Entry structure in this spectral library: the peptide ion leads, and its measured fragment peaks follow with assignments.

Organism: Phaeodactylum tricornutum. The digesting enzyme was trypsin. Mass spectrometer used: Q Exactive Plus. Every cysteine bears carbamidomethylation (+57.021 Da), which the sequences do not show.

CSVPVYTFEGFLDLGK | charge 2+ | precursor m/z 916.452
129.066(0.06) / 129.102(0.07) [y1-H2O] / 133.043(0.10) [a1] / 136.075(0.11) [imm(Y)] /
139.050(0.29) / 147.112(0.07) [y1] / 157.060(0.12) / 159.091(0.05) /
169.133(0.57) [VP-CO internal] / 175.118(0.06) / 186.123(0.03) [y2-H2O] / 197.128(0.45) [VP internal] /
202.064(0.05) / 204.134(0.16) [y2] / 220.074(0.22) [a2] / 230.059(0.60) [b2-H2O] /
238.118(0.09) / 248.069(0.47) [b2] / 283.121(0.05) / 301.133(0.08) /
311.115(0.06) / 317.217(0.18) [y3] / 319.142(0.08) [a3] / 329.127(1.00) [b3-H2O] /
334.141(0.04) [FEG internal] / 347.137(0.44) [b3] / 355.232(0.03) / 360.191(0.18) [PVY internal] /
426.180(0.03) [b4-H2O] / 432.244(0.16) [y4] / 433.206(0.03) [GFLD internal] / 443.228(0.11) /
461.236(0.08) [PVYT internal] / 472.286(0.07) / 544.239(0.03) / 545.328(0.12) [y5] /
564.252(0.03) / 590.299(0.06) / 608.311(0.04) [PVYTF internal] / 692.399(0.07) [y6] /
709.315(0.04) / 719.337(0.03) / 737.347(0.08) [PVYTFE internal] / 743.882(0.03) /
749.418(0.30) [y7] / 776.365(0.03) / 794.373(0.05) / 810.368(0.04) /
878.459(0.17) [y8] / 913.438(0.04) / 914.453(0.03) / 923.432(0.04) /
941.439(0.07) / 973.423(0.04) / 1025.527(0.18) [y9] / 1054.514(0.04) /
1126.576(0.25) [y10] / 1169.550(0.10) / 1271.630(0.03) [y11-H2O] / 1289.637(0.31) [y11] /
1388.703(0.06) [y12] / 1467.755(0.04) [y13-H2O] / 1468.738(0.04) [y13-NH3] / 1485.758(0.51) [y13]
Chance of being right: 99%

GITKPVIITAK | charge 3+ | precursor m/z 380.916
84.045(0.07) / 84.081(0.17) [imm(K-NH3)] / 86.097(1.00) [imm(L/I)] / 87.055(0.02) /
88.040(0.05) / 101.071(0.03) / 110.071(0.07) / 120.080(0.07) /
129.102(0.50) [y1-H2O] / 130.086(0.07) [y1-NH3] / 133.060(0.06) / 136.075(0.29) /
143.117(0.47) [a2] / 145.097(0.02) / 147.112(0.14) [y1] / 157.133(0.19) /
158.092(0.06) / 159.091(0.02) / 169.133(0.07) [PV-CO internal] / 171.112(0.06) [b2] /
175.118(0.11) / 185.128(0.03) / 186.086(0.04) / 187.143(0.03) [IT-CO internal] /
197.128(0.12) [PV internal] / 199.180(0.03) / 200.139(0.02) [y2-H2O] / 212.138(0.04) [TK-H2O internal] /
215.138(0.02) [IT internal] / 218.149(0.10) [y2] / 230.149(0.09) [TK internal] / 235.143(0.06) /
237.133(0.02) / 244.092(0.07) / 257.123(0.02) / 262.667(0.06) /
278.112(0.04) / 288.201(0.02) / 300.676(0.03) / 310.211(0.08) [PVI internal] /
319.196(0.15) [y3] / 325.221(0.02) [KPV internal] / 357.217(0.04) / 361.218(0.05) /
371.247(0.03) [y7++] / 387.270(0.03) / 398.274(0.03) / 412.736(0.02) /
432.280(0.09) [y4] / 464.278(0.02) / 478.759(0.04) / 517.311(0.03) /
524.330(0.09) / 545.364(0.04) [y5] / 578.363(0.02) [b6-H2O] / 583.320(0.02) /
596.377(0.04) [b6] / 600.342(0.04) / 623.395(0.07) / 628.339(0.02) /
694.434(0.06) / 713.427(0.05) / 741.483(0.09) [y7] / 765.473(0.03)
Chance of being right: 99%